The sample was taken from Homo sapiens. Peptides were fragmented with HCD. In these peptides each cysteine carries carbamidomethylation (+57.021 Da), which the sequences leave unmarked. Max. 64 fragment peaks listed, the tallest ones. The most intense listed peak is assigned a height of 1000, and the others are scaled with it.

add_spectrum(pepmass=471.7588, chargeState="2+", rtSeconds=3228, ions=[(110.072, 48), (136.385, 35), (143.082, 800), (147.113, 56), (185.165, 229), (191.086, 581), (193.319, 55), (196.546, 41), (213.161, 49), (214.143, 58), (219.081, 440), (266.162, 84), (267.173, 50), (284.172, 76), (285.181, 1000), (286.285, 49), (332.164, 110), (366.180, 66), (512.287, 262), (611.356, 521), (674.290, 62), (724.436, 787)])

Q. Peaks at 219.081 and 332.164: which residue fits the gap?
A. The match is leucine or isoleucine (L/I): gap 113.083, residue mass 113.084.

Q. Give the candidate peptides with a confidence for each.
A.
#1 SMLVEVHK, 99%

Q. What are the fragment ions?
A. 110.072 immonium H, 147.113 y(1), 185.165 int(LV-CO), 191.086 a(2), 213.161 int(LV), 219.081 b(2), 266.162 y(2)-H2O, 284.172 y(2), 332.164 b(3), 366.180 int(EVH), 512.287 y(4), 611.356 y(5), 724.436 y(6)